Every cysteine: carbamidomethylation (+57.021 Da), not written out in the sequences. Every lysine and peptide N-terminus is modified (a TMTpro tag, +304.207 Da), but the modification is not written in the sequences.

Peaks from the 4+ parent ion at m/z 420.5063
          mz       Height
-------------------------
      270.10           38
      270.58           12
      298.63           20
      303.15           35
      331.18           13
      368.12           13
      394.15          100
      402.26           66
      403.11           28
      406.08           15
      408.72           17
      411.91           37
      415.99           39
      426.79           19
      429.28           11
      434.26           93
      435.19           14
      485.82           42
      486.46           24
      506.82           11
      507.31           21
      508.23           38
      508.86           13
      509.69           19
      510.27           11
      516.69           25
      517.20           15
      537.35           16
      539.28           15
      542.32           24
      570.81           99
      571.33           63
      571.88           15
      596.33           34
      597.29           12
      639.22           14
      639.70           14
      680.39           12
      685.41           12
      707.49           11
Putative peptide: EARPVILGHVQR (confidence 99%)
Molecular formula: C68[13C]7H128N22[15N]2O19
Theoretical neutral mass: 1677.9963 Da
Mass error: -0.1 ppm
Cleavages seen: 8 of 11
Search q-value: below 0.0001
Taxon: Streptomyces formicae
Measured neutral mass: 1677.996 Da
Peak annotations: 298.63 -> y5^2+, 303.15 -> y2, 331.18 -> b3^2+, 402.26 -> y3, 411.91 -> y7^2+, 429.28 -> b5^2+, 434.26 -> b1, 435.19 -> b1 isotope, 485.82 -> b6^2+, 510.27 -> y9^2+, 539.28 -> y4, 542.32 -> b7^2+, 570.81 -> b8^2+, 596.33 -> y5, 597.29 -> y5 isotope, 639.70 -> b9^2+

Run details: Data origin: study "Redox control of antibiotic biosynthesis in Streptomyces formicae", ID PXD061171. Sample organism: Streptomyces formicae. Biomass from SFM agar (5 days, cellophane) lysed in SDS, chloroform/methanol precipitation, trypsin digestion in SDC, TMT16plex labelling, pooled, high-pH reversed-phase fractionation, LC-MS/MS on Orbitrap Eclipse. Sample conditions: material: whole-cell biomass; medium: SFM agar; time: 5 days growth. The protein sample was treated with trypsin for digestion. Measured on Orbitrap Eclipse (CID). The fragment scans are low resolution (about ±0.5 m/z).